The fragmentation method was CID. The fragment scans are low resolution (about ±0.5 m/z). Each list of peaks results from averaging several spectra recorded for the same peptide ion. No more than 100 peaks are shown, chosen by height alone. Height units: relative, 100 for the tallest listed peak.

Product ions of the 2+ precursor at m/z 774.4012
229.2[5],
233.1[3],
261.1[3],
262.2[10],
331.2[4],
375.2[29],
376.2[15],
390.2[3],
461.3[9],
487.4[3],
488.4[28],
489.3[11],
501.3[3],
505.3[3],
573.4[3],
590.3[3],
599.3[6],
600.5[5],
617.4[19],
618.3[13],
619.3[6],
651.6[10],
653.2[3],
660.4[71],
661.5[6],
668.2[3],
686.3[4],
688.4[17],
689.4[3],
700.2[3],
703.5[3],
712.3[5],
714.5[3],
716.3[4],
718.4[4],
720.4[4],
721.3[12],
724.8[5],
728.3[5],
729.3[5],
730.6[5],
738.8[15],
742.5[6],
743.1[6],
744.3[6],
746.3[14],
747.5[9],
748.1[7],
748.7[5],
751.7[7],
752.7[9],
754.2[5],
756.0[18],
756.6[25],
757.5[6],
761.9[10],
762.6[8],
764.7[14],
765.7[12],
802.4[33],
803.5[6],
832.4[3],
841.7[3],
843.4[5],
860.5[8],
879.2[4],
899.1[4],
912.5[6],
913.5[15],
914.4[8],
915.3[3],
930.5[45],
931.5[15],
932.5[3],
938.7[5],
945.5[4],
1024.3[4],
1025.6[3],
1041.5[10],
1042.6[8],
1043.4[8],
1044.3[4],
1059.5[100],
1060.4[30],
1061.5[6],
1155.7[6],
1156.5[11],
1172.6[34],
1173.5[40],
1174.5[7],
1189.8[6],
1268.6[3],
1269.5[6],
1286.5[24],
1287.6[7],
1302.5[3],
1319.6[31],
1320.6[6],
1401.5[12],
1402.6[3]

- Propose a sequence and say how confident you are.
  * VEFIEQNAEILDK, near certain, 99%

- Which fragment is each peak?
  262.2: y_2; 375.2: y_3; 488.4: y_4; 617.4: y_5; 688.4: y_6; 802.4: y_7; 930.5: y_8; 1059.5: y_9; 1172.6: y_10; 1319.6: y_11; 660.4: y_11^2; 724.8: y_12^2; 229.2: b_2; 376.2: b_3; 618.3: b_5; 746.3: b_6; 860.5: b_7; 1173.5: b_10; 1286.5: b_11; 599.3: y_5-H2O; 912.5: y_8-H2O; 1041.5: y_9-H2O; 728.3: b_6-H2O; 729.3: b_6-NH3; 843.4: b_7-NH3; 1043.4: b_9-NH3; 1156.5: b_10-NH3; 1268.6: b_11-H2O; 461.3: a_4; 590.3: a_5; 718.4: a_6; 832.4: a_7; 913.5: b_8-H2O or y_8-NH3; 619.3: b_5 iso1; 689.4: y_6 iso1; 803.5: y_7 iso1; 1044.3: b_9-NH3 iso1; 1174.5: b_10 iso1; 1287.6: b_11 iso1; 1320.6: y_11 iso1

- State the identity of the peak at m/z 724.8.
  mz=724.8; ion=y_12^2; description=the last 12 residues (EFIEQNAEILDK), charge 2+